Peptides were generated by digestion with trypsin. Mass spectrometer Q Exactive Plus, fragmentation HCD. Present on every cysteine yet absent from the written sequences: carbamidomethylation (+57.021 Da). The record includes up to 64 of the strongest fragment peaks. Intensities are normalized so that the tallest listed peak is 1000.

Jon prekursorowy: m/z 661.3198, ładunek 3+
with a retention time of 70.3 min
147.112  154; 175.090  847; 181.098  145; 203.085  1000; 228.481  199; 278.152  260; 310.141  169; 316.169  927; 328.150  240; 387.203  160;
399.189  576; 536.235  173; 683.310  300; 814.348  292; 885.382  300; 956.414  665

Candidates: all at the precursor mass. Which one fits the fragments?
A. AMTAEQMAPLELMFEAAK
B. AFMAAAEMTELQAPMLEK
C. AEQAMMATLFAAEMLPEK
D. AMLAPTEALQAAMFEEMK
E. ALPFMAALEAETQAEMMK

The peptide is AMLAPTEALQAAMFEEMK (D). The matched b and y ions number 2 for A, 1 for B, 1 for C, 10 for D and 2 for E.

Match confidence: firm, 99%
Annotation: 147.112 (y1), 175.090 (a2), 203.085 (b2), 278.152 (y2), 310.141 (internal PTE-H2O), 316.169 (b3), 328.150 (internal PTE), 387.203 (b4), 399.189 (internal APTE), 536.235 (y4), 683.310 (y5), 814.348 (y6), 885.382 (y7), 956.414 (y8)